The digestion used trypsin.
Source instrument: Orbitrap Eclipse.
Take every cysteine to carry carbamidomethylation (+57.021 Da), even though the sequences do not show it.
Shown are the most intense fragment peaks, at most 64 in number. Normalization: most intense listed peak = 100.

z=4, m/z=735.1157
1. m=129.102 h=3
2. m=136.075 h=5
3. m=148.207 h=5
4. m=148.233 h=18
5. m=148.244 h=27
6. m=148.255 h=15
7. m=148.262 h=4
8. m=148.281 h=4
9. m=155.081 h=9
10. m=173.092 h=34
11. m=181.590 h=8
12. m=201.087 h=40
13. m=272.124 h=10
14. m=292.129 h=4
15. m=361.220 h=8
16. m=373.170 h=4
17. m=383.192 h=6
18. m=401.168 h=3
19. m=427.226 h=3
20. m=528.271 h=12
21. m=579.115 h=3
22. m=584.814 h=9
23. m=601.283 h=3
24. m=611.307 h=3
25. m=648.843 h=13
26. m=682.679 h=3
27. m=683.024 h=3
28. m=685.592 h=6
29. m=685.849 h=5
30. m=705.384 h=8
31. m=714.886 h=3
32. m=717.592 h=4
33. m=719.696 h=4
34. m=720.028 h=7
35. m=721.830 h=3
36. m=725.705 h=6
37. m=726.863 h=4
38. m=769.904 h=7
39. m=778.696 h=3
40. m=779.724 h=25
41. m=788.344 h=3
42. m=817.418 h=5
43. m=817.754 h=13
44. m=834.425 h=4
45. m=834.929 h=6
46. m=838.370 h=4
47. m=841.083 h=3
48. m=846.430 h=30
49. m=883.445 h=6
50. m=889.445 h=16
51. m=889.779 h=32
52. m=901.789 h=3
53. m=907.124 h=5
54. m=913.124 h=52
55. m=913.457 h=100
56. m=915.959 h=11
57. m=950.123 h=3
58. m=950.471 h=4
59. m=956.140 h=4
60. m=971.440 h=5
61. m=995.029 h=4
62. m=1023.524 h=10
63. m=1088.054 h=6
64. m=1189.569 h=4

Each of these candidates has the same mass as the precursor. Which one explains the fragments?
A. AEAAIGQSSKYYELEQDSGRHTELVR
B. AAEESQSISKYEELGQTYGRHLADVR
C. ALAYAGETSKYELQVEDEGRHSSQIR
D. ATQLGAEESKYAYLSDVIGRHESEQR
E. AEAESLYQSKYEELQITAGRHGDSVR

Which one? E, AEAESLYQSKYEELQITAGRHGDSVR. Matches among the b and y ions: 7 for A, 6 for B, 1 for C, 2 for D and 21 for E.

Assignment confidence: 0.99
Marked peaks:
imm Y 136.075
a2 173.092
b2 201.087
b3 272.124
YQ internal 292.129
y3 361.220
a4 373.170
b4 401.168
y10 2+ 528.271
y11 2+ 584.814
b6 601.283
y12 2+ 648.843
y18 3+ 682.679
y13 2+ 705.384
y14 2+ 769.904
y20 3+ 779.724
y21 3+ 817.418
y21 3+ isotope 817.754
y15 2+ 834.425
y15 2+ isotope 834.929
y22 3+ 846.430
y8 883.445
y23 3+ 889.445
y23 3+ isotope 889.779
y24 3+ 913.124
y24 3+ isotope 913.457
y16 2+ 915.959
y25 3+ 956.140
y18 2+ 1023.524